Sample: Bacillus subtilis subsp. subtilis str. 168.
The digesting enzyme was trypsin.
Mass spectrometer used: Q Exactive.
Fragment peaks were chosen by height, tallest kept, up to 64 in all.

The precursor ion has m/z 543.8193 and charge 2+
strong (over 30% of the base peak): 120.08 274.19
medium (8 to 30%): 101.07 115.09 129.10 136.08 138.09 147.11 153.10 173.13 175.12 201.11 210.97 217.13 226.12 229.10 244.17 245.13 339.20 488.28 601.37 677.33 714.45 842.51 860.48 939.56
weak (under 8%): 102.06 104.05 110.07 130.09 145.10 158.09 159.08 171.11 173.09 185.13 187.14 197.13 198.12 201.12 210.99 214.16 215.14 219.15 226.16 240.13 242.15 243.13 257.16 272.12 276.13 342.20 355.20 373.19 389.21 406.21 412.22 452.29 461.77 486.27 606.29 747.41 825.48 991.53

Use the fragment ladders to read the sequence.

Precursor m/z 543.8193 at 2+ works out to 1085.624 Da neutral mass.

Reading from the C-terminal end, the y series starts at water plus a proton (19.018):
y1 175.12: +156.10 = R
y2 274.19: +99.07 = V
y3 389.21: +115.02 = perhaps D
y4 488.28: +99.07 = V
y5 601.37: +113.09 = L/I
y6 714.45: +113.08 = L/I
y7 842.51: +128.06 = Q
y8 939.56: +97.05 = P
Delta mass, final y ion to intact peptide (MH+): 147.07 = F

Start at 1.007 (a proton) and follow the b series from the N-terminus:
b2 245.13: +244.12 = a gap that may be F + P, or L/I + M (this step gives no order)
b3 373.19: +128.06 = Q
b4 486.27: +113.08 = L/I

So far the sequence reads FPQLLV(115.02 Da)VR, with masses in place of the unread parts. L = Leu or Ile.

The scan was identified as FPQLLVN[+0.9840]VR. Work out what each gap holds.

N[+0.9840] accounts for the 115.02 gap (calc. 115.027).
Total: 1085.623 Da calculated, 1085.624 Da from the precursor.

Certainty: 99%
Peak labels:
- 101.07: imm(Q)
- 120.08: imm(F)
- 158.09: y1-NH3
- 175.12: y1
- 198.12: internal PQ-CO
- 214.16: internal QL-CO
- 217.13: a2
- 226.12: internal PQ
- 242.15: internal QL
- 245.13: b2
- 257.16: y2-NH3
- 274.19: y2
- 339.20: internal PQL
- 373.19: b3
- 389.21: y3
- 452.29: internal PQLL
- 461.77: y8-NH3++
- 486.27: b4
- 488.28: y4
- 601.37: y5
- 714.45: y6
- 825.48: y7-NH3
- 842.51: y7
- 939.56: y8